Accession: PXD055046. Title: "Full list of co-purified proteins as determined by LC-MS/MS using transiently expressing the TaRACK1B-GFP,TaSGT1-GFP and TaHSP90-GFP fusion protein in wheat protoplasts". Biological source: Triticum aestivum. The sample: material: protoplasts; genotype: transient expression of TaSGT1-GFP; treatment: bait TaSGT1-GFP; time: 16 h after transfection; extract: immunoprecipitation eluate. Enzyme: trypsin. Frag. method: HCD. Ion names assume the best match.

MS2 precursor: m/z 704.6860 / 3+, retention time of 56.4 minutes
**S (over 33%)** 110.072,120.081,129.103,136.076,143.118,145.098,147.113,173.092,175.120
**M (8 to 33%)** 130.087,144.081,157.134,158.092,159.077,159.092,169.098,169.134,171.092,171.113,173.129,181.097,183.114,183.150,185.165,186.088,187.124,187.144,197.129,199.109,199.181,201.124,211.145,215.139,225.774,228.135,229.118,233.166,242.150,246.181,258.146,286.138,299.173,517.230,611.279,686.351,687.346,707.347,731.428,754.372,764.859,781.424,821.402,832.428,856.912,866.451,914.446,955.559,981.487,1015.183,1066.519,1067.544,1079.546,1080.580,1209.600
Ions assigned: 147.11 is y1 +K; 246.18 is y2 +V; 197.13 is y3++ +F; 866.45 is y7; 981.49 is y8 +D; 1209.60 is y10 +DL; 707.35 is y12++ +GF; 764.86 is y13++ +D; 821.40 is y14++ +L; 173.09 is b2 +TA; 129.10 is y1-H2O; 130.09 is y1-NH3; 145.10 is a2; 286.14 is LDG internal; 299.17 is AIN internal; 120.08 is F immonium
Best hit: TAINALDGFDLDGREMFVK (99%)
Mods: none
Molecular formula: C93H146N24O30S
Calculated mass: 2111.0357 Da
Precursor mass error: +0.2 ppm
Measured neutral mass: 2111.036 Da
Residues the ladder does not order: T1-A2, I3-A5, G8-F9, D10-L11, G13-M16